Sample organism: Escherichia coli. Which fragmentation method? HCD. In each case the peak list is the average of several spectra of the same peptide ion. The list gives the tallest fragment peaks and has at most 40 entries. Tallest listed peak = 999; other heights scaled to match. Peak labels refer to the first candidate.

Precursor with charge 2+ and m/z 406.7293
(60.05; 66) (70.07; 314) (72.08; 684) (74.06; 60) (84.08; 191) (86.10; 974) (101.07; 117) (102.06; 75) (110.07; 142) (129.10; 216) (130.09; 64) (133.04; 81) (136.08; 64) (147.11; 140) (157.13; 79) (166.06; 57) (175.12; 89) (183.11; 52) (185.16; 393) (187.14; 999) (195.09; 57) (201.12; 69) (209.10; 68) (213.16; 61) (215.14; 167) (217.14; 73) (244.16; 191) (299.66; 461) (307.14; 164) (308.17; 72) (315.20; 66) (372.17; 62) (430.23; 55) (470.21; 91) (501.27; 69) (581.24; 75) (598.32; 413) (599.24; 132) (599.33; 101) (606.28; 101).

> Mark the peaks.
70.07 (imm. P); 74.06 (a1); 84.08 (imm. K-17); 86.10 (imm. L/I); 129.10 (y1-18); 130.09 (y1-17); 147.11 (y1); 187.14 (a2); 215.14 (b2); 244.16 (y2); 299.66 (y6^2); 315.20 (y3); 430.23 (y4); 501.27 (y5); 598.32 (y6); 599.33 (y6 isotope)

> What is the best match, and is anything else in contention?
TLPADAPK (99%)

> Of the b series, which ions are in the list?
b2.

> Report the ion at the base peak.
The ion a2 accounts for m/z 187.14: the first 2 residues (TL), charge 1+, minus CO.